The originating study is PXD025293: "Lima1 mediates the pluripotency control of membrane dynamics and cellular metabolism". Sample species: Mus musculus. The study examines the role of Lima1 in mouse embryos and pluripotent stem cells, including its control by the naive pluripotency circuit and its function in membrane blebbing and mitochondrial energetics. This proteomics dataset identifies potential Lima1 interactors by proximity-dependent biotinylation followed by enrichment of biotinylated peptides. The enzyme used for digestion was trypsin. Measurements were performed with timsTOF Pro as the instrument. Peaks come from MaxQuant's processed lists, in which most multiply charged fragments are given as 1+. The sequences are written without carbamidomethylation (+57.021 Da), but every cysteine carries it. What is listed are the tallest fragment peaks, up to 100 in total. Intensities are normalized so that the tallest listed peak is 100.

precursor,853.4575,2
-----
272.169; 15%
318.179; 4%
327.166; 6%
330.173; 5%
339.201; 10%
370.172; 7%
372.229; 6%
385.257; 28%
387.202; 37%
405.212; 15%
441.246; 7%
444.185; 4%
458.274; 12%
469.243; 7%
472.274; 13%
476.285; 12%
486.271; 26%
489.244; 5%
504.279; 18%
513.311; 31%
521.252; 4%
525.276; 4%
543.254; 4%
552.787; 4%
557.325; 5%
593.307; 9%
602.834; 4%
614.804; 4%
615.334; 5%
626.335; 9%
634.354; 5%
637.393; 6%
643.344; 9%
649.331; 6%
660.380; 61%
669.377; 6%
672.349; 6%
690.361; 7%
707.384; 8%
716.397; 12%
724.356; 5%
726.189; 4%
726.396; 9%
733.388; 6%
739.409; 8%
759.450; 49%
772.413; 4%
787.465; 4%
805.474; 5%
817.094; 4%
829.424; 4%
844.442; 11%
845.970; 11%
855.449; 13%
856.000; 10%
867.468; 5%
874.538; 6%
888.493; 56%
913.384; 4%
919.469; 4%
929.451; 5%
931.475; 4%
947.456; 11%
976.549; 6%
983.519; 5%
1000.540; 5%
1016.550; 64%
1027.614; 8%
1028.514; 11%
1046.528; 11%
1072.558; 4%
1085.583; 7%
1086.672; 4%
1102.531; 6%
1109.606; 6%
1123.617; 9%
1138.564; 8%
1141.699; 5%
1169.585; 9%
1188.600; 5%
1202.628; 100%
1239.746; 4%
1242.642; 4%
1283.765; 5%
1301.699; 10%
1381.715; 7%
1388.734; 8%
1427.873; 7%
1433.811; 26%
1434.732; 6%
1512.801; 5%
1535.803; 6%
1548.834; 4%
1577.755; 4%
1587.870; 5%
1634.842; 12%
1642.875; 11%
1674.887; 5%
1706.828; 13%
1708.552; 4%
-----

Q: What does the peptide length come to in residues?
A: 14 residues long.

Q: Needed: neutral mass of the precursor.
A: 1704.900 Da, the result of (m/z minus 1.00728) times 2.

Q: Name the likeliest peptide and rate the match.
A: GLFSVWQEVFQLPR (prob. 99%)

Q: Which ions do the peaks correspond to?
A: 272.169 (y2 +PR) | 385.257 (y3 +L) | 513.311 (y4 +Q) | 660.380 (y5 +F) | 759.450 (y6 +V) | 888.493 (y7 +E) | 1016.550 (y8 +Q) | 1202.628 (y9 +W) | 1301.699 (y10 +V) | 1388.734 (y11 +S) | 1535.803 (y12 +F) | 318.179 (b3 +GLF) | 405.212 (b4 +S) | 504.279 (b5 +V) | 690.361 (b6 +W) | 947.456 (b8 +QE) | 1046.528 (b9 +V) | 1434.732 (b12 +FQL) | 593.307 (y9-NH3++) | 387.202 (b4-H2O) | 486.271 (b5-H2O) | 672.349 (b6-H2O) | 929.451 (b8-H2O) | 1028.514 (b9-H2O) | 476.285 (a5) | 919.469 (a8) | 844.442 (precursor-H2O++) | 339.201 (QLP internal) | 444.185 (WQE internal) | 543.254 (VWQE internal)

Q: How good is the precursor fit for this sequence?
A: Against the calculated m/z of 853.4567, the error is +1.0 ppm.

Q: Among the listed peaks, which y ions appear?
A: y2, y3, y4, y5, y6, y7, y8, y9, y10, y11 and y12.

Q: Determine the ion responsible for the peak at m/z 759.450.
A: m/z 759.450 corresponds to y6, i.e. the last 6 residues (VFQLPR), charge 1+.